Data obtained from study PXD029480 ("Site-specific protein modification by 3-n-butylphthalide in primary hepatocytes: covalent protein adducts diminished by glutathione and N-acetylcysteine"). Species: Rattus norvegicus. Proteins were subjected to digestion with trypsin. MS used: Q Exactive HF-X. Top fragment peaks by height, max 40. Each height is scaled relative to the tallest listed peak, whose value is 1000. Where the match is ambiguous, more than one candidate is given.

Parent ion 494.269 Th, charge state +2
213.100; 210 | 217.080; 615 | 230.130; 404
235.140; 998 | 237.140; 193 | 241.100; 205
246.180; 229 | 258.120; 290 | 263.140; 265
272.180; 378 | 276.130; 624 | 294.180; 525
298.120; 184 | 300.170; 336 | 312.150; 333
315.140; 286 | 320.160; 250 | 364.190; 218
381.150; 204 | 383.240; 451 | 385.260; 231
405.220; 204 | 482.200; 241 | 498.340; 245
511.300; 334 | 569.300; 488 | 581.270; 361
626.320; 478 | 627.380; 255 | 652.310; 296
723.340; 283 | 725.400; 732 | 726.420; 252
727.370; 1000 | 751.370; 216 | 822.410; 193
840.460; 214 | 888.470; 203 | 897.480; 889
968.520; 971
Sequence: VYGVFQFK [98%]
Chemical formula: C50H70N10O11
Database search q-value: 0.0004
Specificity: one end was not made by the enzyme
Fragment matches:
- y2, 294.180
- y4, 569.300
- y6, 725.400
- y7, 888.470
- b2, 263.140
- b3, 320.160
- y3-NH3, 405.220
- a2, 235.140